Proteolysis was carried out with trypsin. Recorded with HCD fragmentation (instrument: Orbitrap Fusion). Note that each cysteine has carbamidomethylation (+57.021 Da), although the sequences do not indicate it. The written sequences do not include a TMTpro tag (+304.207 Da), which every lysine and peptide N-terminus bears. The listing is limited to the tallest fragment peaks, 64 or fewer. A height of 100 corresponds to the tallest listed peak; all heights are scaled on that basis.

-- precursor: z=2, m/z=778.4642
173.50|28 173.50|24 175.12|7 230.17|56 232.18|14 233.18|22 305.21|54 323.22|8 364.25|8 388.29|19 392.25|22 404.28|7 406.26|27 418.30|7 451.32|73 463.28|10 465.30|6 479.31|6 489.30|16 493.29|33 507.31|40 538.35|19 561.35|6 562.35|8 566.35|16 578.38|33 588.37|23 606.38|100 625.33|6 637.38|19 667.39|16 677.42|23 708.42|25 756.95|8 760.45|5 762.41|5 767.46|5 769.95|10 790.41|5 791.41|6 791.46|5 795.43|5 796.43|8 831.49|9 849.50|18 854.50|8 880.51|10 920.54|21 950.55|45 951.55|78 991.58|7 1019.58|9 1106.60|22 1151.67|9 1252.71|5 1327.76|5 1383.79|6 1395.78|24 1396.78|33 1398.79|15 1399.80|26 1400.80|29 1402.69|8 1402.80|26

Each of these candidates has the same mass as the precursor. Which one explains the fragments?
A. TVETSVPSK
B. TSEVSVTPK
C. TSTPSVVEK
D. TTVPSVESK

D - TTVPSVESK. Tally of matched b and y ions: 3 for A, 3 for B, 3 for C and 7 for D.

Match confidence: confident, 99%
Assignments:
b3 606.38
y1 451.32
cleaved tag 305.21
y6 950.55
b2 507.31
a3 578.38
b1 406.26
b3-H2O 588.37
y2 538.35
y3 667.39
b2-H2O 489.30
prec-NH3^2 769.95
a2 479.31